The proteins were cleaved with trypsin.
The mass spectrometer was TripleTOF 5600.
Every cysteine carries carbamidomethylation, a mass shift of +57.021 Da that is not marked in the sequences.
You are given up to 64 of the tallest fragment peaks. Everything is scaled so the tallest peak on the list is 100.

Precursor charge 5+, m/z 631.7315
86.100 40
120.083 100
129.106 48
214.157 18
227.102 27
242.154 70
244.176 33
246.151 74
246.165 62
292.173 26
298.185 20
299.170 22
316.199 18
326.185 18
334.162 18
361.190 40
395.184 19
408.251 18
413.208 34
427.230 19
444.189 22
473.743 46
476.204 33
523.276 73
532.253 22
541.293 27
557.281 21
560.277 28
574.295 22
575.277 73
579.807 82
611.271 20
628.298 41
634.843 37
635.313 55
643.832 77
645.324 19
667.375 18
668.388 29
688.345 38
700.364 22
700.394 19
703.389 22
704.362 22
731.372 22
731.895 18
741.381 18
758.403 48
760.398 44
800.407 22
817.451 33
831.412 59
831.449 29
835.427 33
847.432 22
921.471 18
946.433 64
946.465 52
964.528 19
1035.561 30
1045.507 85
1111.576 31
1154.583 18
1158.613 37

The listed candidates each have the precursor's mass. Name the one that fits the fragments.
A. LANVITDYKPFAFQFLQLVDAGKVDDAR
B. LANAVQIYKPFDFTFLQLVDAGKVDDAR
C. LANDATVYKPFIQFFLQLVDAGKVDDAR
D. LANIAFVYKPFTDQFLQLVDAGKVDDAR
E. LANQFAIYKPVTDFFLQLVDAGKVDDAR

(E)
The number of matched b and y ions is 13 for A, 13 for B, 13 for C, 13 for D and 17 for E.

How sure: 0.99
Matched peaks: 120.08 is imm F | 246.15 is y2 | 299.17 is b3 | 361.19 is y3 | 427.23 is b4 | 476.20 is y4 | 523.28 is y10^2+ | 557.28 is b5-NH3 | 574.30 is b5 | 575.28 is y5 | 579.81 is y11^2+ | 628.30 is b6-NH3 | 634.84 is y12-H2O^2+ | 635.31 is y12-NH3^2+ | 643.83 is y12^2+ | 645.32 is b6 | 700.39 is y13^2+ | 741.38 is b7-NH3 | 760.40 is y7 | 921.47 is b8 | 946.47 is y9 | 1045.51 is y10 | 1158.61 is y11